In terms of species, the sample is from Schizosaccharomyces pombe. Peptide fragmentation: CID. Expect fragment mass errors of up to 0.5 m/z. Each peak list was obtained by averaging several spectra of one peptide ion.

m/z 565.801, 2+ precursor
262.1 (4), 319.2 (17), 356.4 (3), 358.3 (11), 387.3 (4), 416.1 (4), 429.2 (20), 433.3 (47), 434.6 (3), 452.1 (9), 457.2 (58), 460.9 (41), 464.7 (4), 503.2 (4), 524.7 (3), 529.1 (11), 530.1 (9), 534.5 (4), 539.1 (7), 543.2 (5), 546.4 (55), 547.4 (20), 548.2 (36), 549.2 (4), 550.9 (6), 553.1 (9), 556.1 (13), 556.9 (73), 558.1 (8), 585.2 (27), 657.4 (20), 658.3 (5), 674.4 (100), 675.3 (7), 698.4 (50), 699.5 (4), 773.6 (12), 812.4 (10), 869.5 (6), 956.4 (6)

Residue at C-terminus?
Residue: arginine (R).

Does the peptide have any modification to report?
Yes, the peptide bears cyclisation to pyroglutamate on Q1.

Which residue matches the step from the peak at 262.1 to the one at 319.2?
Delta = 57.1; match: glycine (G) (residue mass 57.0).

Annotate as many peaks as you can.
y2 at 262.1 | y3 at 319.2 | b3 at 358.3 | y7 2+ at 387.3 | y4-NH3 at 416.1 | a4 at 429.2 | y4 at 433.3 | b4 at 457.2 | y8 2+ at 460.9 | y5 at 546.4 | y5 13C at 547.4 | prec-H2O 2+ at 556.9 | b5 at 585.2 | y6-NH3 at 657.4 | y6-NH3 13C at 658.3 | y6 at 674.4 | y6 13C at 675.3 | b6 at 698.4 | b6 13C at 699.5 | y7 at 773.6 | b7 at 812.4 | b8 at 869.5 | b9 at 956.4

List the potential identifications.
Q[Gln->pyro-Glu]VFVQLNGSR 0.99